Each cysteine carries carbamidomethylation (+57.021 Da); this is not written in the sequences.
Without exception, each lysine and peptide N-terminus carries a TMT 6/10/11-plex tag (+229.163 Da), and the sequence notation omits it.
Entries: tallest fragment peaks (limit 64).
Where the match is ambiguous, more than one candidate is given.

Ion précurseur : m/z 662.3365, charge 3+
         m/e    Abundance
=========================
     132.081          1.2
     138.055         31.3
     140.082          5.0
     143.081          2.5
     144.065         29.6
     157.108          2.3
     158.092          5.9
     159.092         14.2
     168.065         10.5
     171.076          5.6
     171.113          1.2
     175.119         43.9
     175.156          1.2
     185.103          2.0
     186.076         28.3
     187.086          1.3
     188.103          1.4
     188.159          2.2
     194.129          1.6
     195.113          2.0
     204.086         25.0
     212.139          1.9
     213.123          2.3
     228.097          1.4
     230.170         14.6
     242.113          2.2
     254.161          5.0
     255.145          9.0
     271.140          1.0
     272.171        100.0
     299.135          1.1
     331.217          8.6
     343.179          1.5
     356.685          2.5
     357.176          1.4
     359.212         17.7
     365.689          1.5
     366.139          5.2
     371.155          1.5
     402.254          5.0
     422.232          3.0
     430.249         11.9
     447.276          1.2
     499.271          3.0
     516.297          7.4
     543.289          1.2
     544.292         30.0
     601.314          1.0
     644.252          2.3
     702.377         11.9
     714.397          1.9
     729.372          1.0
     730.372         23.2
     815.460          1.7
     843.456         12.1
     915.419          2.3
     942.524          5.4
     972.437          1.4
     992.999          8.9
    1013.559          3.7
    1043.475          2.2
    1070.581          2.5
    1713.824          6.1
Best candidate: EANWLVAGP[Oxidation]GAETGDPR
Assignment confidence: fair, 65%
Lower-ranked matches: nothing close
Peak identities:
| m/z | ion |
|---|---|
| 272.171 | y2 |
| 175.119 | y1 |
| 544.292 | b3 |
| 730.372 | b4 |
| 359.212 | b1 |
| 230.170 | intact tag |
| 159.092 | imm W |
| 843.456 | b5 |
| 702.377 | a4 |
| 430.249 | b2 |
| 255.145 | y2-17 |
| 992.999 | precursor^2 |
| 331.217 | a1 |
| 516.297 | a3 |
| 1713.824 | b15 |
| 158.092 | y1-17 |
| 171.076 | internal-GP[Oxidation] |
| 942.524 | b6 |
| 402.254 | a2 |
| 254.161 | y2-18 |
| 1013.559 | b7 |
| 1070.581 | b8 |
| 143.081 | internal-GP[Oxidation]-28 |
| 915.419 | y9 |
| 157.108 | y1-18 |
| 242.113 | internal-AGP[Oxidation] |
| 1043.475 | y11 |
| 815.460 | a5 |
| 371.155 | internal-P[Oxidation]GAE |
| 228.097 | internal-GP[Oxidation]G |
| 972.437 | y10 |
| 171.113 | internal-VA |
| 299.135 | internal-AGP[Oxidation]G |

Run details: The sample was taken from Homo sapiens. Sample details: run type: fraction series; strain: HaCaT; material: keratinocyte cell line; extract: Jacalin lectin enriched desialylated O-glycopeptides; method: TMT10plex, Orbitrap Fusion, HCD/ETD; mixed conditions: wild type, GALNT1 knockout, GALNT2 knockout, GALNT3 knockout (three clones each); fraction: high pH fraction 3. Proteins were proteolysed with trypsin.